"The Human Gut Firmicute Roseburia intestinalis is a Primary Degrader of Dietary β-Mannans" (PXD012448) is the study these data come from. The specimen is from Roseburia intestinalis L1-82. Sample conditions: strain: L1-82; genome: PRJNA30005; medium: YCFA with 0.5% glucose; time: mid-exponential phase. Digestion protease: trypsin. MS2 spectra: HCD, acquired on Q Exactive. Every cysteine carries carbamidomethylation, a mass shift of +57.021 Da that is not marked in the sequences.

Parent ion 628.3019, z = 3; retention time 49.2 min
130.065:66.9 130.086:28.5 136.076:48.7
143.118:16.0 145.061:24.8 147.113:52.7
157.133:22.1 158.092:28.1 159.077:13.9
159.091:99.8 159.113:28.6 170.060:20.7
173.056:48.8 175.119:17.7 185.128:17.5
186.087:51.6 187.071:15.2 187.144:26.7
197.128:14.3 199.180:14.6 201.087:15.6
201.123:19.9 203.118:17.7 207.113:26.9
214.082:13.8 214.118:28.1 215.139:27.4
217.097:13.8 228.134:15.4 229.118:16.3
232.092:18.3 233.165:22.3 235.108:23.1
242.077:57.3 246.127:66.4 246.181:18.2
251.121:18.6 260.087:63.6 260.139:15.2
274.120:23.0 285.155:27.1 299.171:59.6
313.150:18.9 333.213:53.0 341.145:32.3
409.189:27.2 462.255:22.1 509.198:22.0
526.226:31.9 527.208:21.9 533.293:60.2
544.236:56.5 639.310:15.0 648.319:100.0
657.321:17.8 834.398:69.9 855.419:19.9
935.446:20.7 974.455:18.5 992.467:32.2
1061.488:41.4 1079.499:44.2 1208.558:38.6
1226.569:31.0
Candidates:
1) DGSVNAIFSGTWDAESVK | 0.99
Molecular formula: C82H123N21O30
Precursor mass error: +5.0 ppm
Matched intensity: 72%
Backbone bonds with an ion: 14 of 17
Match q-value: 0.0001
Measured neutral mass: 1881.884 Da
Annotated peaks: 130.086 is y1-NH3 | 145.061 is a2 | 147.113 is y1 | 157.133 is internal AI-CO | 158.092 is internal NA-CO | 159.077 is internal GT | 159.091 is immonium W | 173.056 is b2 | 185.128 is internal AI | 186.087 is internal NA | 187.071 is internal DA | 201.087 is internal AE | 207.113 is internal FS-CO | 214.118 is internal VN | 217.097 is internal FS-H2O | 232.092 is a3 | 235.108 is internal FS | 242.077 is b3-H2O | 246.181 is y2 | 260.087 is b3 | 285.155 is internal VNA | 299.171 is internal NAI | 333.213 is y3 | 341.145 is b4-H2O | 409.189 is y7-NH3++ | 462.255 is y4 | 526.226 is b6-H2O | 527.208 is b6-NH3 | 533.293 is y5 | 544.236 is b6 | 639.310 is b7-H2O | 648.319 is y6 | 657.321 is b7 | 834.398 is y7 | 935.446 is y8 | 974.455 is y9-H2O | 992.467 is y9 | 1061.488 is y10-H2O | 1079.499 is y10 | 1208.558 is y11-H2O | 1226.569 is y11